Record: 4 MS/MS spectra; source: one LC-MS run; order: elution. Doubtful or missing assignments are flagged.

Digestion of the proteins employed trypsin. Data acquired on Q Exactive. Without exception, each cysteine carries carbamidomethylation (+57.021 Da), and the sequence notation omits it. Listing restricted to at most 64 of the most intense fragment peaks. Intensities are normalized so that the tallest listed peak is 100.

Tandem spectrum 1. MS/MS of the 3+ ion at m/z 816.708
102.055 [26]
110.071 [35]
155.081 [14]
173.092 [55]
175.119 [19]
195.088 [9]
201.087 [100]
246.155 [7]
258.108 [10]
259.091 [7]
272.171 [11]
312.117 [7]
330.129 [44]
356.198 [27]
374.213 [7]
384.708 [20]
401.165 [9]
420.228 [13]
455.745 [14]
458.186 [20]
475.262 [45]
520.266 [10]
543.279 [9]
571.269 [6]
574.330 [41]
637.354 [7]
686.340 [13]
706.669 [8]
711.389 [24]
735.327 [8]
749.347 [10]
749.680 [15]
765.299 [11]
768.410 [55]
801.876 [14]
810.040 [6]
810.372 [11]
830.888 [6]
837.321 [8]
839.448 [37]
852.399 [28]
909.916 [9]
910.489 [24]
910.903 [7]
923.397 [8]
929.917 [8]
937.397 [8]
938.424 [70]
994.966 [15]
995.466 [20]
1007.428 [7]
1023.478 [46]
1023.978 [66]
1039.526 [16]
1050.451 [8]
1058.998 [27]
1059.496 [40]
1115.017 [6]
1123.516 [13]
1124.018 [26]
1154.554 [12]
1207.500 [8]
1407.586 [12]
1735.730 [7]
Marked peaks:
mz,ion
102.06,imm(E)
110.07,imm(H)
173.09,a2
175.12,y1
195.09,GH internal
201.09,b2
246.16,y2
258.11,QE internal
259.09,EE internal
312.12,b3-H2O
330.13,b3
356.20,y6^2+
374.21,y3
384.71,y7^2+
401.17,b4
420.23,y8^2+
455.75,y9^2+
458.19,b5
475.26,y4
543.28,a6
571.27,b6
574.33,y5
711.39,y6
768.41,y7
839.45,y8
910.49,y9
910.90,y17^2+
Peptide candidates:
#1 AEEAGIGDTPNQEDQ[-17.0265]AAGHVTQAR 25%
#2 AEEAGIGDTPNQ[-17.0265]EDQAAGHVTQAR 25%
#3 AEEAGIGDTPN[-17.0265]QEDQAAGHVTQAR 20%

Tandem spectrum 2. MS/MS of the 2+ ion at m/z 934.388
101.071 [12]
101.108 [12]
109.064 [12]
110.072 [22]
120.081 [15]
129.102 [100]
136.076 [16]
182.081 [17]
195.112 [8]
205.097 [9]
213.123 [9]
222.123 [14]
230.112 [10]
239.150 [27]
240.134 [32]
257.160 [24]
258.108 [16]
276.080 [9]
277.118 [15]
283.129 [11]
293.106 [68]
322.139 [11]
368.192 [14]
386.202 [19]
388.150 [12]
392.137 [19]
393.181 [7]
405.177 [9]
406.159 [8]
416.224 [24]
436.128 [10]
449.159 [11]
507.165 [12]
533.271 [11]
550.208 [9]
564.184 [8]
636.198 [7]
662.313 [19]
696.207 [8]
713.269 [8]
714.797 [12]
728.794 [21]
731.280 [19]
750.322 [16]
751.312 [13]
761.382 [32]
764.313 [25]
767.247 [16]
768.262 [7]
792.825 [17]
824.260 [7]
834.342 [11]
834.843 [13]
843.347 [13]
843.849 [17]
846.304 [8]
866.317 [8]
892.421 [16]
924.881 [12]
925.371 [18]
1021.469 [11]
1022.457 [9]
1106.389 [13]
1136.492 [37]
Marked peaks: no assignments
Peptide candidates: no reliable match

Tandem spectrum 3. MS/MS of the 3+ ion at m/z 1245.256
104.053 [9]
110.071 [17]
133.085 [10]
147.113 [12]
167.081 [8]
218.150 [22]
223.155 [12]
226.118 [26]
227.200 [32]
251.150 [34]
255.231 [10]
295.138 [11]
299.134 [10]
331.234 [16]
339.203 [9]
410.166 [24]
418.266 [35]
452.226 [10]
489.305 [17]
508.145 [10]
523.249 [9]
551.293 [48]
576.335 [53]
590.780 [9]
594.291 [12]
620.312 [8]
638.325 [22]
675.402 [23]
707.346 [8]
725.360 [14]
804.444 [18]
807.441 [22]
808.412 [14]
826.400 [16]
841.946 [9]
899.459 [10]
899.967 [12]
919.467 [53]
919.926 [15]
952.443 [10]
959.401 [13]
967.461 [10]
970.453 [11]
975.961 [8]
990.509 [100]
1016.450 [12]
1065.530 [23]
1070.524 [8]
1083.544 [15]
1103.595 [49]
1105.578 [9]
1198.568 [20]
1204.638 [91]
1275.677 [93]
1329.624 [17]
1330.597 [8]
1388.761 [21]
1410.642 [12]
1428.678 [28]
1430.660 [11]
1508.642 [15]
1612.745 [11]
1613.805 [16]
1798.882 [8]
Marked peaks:
mz,ion
104.05,imm(M)
110.07,imm(H)
147.11,y1
223.16,a2
251.15,b2
452.23,b4
551.29,b5
590.78,b12-H2O^2+
620.31,b6-H2O
638.33,b6
707.35,b7-H2O
725.36,b7
826.40,b8
952.44,b10-H2O
970.45,b10
1065.53,b11-H2O
1083.54,b11
1198.57,b12
1428.68,b14
Peptide candidates:
#1 HLSNVSSTGSIDMVDSP[+15.9949]QLAT[+79.9663]LADEVS[+79.9663]ASLAKQGK with an M+1 precursor 40%
#2 HLSNVSSTGSIDM[+15.9949]VDS[+79.9663]PQLATLADEVS[+79.9663]ASLAKQGK with an M+1 precursor 10%
#3 HLSNVSSTGSIDM[+15.9949]VDSPQLATLADEVS[+79.9663]AS[+79.9663]LAKQGK with an M+1 precursor 10%
#4 HLSNVSSTGSIDM[+15.9949]VDS[+79.9663]PQLATLADEVSAS[+79.9663]LAKQGK with an M+1 precursor 10%

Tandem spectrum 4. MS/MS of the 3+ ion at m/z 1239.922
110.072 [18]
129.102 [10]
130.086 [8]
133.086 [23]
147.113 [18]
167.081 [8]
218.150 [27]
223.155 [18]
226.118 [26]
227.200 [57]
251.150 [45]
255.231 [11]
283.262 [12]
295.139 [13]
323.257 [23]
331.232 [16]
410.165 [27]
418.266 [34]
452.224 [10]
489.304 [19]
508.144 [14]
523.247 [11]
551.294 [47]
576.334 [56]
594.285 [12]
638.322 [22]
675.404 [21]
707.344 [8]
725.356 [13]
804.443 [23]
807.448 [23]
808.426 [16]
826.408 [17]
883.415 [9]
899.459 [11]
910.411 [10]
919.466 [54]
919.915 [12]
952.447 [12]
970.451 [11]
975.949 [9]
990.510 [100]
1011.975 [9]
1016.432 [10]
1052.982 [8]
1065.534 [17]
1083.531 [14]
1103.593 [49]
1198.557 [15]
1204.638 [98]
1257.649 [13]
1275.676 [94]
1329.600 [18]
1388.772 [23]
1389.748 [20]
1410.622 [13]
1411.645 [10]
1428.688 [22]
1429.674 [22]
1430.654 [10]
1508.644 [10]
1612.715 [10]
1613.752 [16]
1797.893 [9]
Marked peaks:
mz,ion
110.07,imm(H)
129.10,y1-H2O
130.09,y1-NH3
147.11,y1
223.16,a2
251.15,b2
452.22,b4
508.14,DS[+79.9663]PQ internal
551.29,b5
638.32,b6
707.34,b7-H2O
725.36,b7
826.41,b8
883.42,b9
952.45,b10-H2O
970.45,b10
975.95,b19-H3PO4^2+
1016.43,b19-NH3^2+
1065.53,b11-H2O
1083.53,b11
1198.56,b12
1329.60,b13
1411.65,b14-NH3
1428.69,b14
1612.72,b16-H3PO4
Peptide candidates:
#1 HLSNVSSTGSIDMVDS[+79.9663]PQLATLADEVS[+79.9663]ASLAKQGK with an M+1 precursor 25%
#2 HLSNVSSTGSIDMVDS[+79.9663]PQLATLADEVSAS[+79.9663]LAKQGK with an M+1 precursor 20%
#3 HLSNVSSTGSIDMVDSPQLATLADEVS[+79.9663]AS[+79.9663]LAKQGK with an M+1 precursor 15%
#4 HLSNVSSTGSIDMVDS[+79.9663]PQLAT[+79.9663]LADEVSASLAKQGK with an M+1 precursor 15%